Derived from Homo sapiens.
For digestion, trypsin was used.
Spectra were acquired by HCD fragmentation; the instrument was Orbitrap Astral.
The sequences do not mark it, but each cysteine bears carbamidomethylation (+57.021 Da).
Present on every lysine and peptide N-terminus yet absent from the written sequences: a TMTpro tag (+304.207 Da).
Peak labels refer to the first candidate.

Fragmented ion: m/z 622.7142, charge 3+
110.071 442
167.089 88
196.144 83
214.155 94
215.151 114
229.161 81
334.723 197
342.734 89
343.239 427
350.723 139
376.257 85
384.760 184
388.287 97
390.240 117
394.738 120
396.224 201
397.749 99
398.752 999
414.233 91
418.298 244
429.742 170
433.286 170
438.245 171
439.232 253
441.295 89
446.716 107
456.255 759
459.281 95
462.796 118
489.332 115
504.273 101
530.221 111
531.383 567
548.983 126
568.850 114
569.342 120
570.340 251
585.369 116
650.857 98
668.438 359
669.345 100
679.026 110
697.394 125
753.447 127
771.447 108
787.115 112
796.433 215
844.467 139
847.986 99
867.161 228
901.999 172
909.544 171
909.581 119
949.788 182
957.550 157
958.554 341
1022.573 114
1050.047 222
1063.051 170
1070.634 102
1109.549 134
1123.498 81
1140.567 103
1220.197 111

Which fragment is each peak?
456.26 -> y(4), 569.34 -> y(5), 697.39 -> y(6), 844.47 -> y(7), 957.55 -> y(8), 1070.63 -> y(9), 418.30 -> b(1), 531.38 -> b(2), 668.44 -> b(3), 334.72 -> b(3) 2+, 398.75 -> b(4) 2+, 909.58 -> b(5), 585.37 -> b(7) 2+, 438.25 -> y(4)-H2O, 439.23 -> y(4)-NH3, 390.24 -> b(4)-NH3 2+, 110.07 -> imm. H

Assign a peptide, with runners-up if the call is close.
LLHQLIFQIPPSR - secure

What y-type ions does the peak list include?
y4, y5, y6, y7, y8 and y9.

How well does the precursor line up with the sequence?
Calculated m/z: 622.7143; error: -0.2 ppm.

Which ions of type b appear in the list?
b1, b2, b3, b4, b5 and b7.